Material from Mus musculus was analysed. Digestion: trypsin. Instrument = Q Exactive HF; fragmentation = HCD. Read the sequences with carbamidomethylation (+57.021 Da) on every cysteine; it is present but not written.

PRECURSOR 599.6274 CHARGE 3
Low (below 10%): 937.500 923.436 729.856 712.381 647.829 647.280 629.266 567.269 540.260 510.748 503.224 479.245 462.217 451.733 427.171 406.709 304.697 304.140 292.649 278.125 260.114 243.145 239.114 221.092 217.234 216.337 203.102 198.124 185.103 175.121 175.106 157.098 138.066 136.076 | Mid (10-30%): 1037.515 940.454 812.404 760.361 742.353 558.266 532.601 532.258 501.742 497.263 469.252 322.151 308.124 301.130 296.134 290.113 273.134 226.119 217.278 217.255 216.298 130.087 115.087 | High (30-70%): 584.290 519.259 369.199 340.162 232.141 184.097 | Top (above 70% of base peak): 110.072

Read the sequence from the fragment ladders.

In neutral form, the 3+ precursor at m/z 599.6274 has a mass of 1795.860 Da.

Series: y; read from: C-terminus; start: water plus a proton (19.018):
y1 175.121: +156.103 = R
y2 232.141: +57.020 = G
y3 369.199: +137.058 = H
y4 497.263: +128.064 = Q
y5 584.290: +87.027 = S
y? 812.404: +228.114 = perhaps D + L/I, or E + V (order unknown)
y? 940.454: +128.050 = Q
y? 1037.515: +97.061 = P
Spacing between the final y ion and MH+: 759.35 = a gap, left open

Stepping through the b ions from the N-terminus, beginning from a proton (1.007):
b2 203.102: +202.095 = perhaps A + M, or T + T (order unknown)
b3 340.162: +137.060 = H
b4 503.224: +163.062 = Y
b6 647.280: +144.056 = perhaps G + S (order unknown)
b7 760.361: +113.081 = L/I

Partial sequence: [202.095]HY[144.056]LPQ[228.114]SQHGR. Leu and Ile weigh the same, so both are written L.

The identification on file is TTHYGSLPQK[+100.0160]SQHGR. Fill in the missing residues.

Gap 202.095 -> TT (202.095)
Gap 144.056 -> GS (144.053)
Gap 228.114 -> K[+100.0160] (228.111)
Peptide mass: 1795.860 Da (calculated).

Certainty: secure
Interpreted peaks: 110.072 (imm. H) | 136.076 (imm. Y) | 175.106 (a2) | 175.121 (y1) | 185.103 (y3^2) | 198.124 (internal PQ-28) | 203.102 (b2) | 221.092 (internal YG) | 226.119 (internal PQ) | 232.141 (y2) | 239.114 (internal TH) | 273.134 (internal HY-28) | 290.113 (internal YGS-18) | 292.649 (y5^2) | 301.130 (internal HY) | 308.124 (internal YGS) | 322.151 (b3-18) | 340.162 (b3) | 369.199 (y3) | 406.709 (y6^2) | 462.217 (y7-17^2) | 479.245 (y4-18) | 497.263 (y4) | 503.224 (b4) | 510.748 (y8-17^2) | 519.259 (y8^2) | 567.269 (y5-17) | 584.290 (y5) | 629.266 (b6-18) | 647.280 (b6) | 647.829 (y11^2) | 742.353 (b7-18) | 760.361 (b7) | 812.404 (y6) | 923.436 (y7-17) | 940.454 (y7) | 1037.515 (y8)